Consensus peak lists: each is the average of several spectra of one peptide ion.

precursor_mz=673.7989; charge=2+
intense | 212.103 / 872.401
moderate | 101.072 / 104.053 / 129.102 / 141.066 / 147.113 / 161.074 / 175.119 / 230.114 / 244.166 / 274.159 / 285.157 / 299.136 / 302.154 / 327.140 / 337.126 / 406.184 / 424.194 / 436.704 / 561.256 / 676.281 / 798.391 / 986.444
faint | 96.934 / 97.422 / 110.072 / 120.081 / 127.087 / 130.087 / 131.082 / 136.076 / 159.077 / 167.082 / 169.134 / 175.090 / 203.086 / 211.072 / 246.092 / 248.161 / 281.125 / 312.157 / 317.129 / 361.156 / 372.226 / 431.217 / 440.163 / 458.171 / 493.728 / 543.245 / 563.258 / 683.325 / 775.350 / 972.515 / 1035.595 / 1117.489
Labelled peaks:
327.140,y4
424.194,y5
561.256,y6
676.281,y7
775.350,y8
872.401,y9
436.704,y9^2+
986.444,y10
493.728,y10^2+
1117.489,y11
159.077,b2
230.114,b3
361.156,b4
141.066,b2-18
212.103,b3-18
458.171,b5-17
131.082,a2
175.090,AM-28 internal
203.086,AM internal
246.092,MN internal
312.157,PVD internal
317.129,AMN internal
683.325,PVDHPH internal
104.053,Imm-M
110.072,Imm-H
Matches:
1) GTAMNPVDHPHGGG - confident
Modifications: none | Chemical formula: C55H83N19O19S | Explained intensity: 55% | Species: Escherichia coli

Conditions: This one is from Escherichia coli. Spectra were acquired by HCD fragmentation.